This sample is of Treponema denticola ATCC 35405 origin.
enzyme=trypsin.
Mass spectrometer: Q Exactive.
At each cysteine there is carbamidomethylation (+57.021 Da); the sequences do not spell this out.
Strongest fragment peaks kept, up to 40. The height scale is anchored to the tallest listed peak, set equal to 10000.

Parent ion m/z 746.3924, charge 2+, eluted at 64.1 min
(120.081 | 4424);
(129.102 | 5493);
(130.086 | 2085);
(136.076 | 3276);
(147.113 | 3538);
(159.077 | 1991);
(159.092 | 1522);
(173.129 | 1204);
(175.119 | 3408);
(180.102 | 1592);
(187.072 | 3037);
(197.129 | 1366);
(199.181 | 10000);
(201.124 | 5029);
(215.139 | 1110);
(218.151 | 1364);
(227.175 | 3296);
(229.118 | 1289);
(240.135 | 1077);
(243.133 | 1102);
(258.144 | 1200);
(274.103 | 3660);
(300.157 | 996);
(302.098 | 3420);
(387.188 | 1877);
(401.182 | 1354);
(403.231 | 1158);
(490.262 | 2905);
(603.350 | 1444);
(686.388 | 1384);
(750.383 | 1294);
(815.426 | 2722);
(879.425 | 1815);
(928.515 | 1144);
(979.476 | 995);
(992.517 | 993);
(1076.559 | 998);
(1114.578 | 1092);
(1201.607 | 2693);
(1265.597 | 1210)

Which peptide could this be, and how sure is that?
{"ILSGEIEM[Oxidation]LSNAAK": "99%"}

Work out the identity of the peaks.
199.181 a2
129.102 y1-18
201.124 y2-17
274.103 int. SGE
147.113 y1
227.175 b2
490.262 y5
815.426 y8-64
1201.607 y12-64
130.086 y1-17
387.188 int. LSGE
879.425 y8
603.350 y6
686.388 y7-64
218.151 y2
750.383 y7
1265.597 y12
258.144 int. LSG
403.231 y4
928.515 y9-64
1114.578 y11-64
240.135 int. LSG-18
300.157 int. GEI
992.517 y9

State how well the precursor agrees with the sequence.
Compared with the calculated m/z (746.3898), the error amounts to +3.5 ppm.

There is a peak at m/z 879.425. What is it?
m/z 879.425 is due to y8, that is, the last 8 residues (EMLSNAAK), charge 1+.

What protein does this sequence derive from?
Methyl-accepting chemotaxis protein (TDE_1009, Q73NZ1), residues 561 to 574.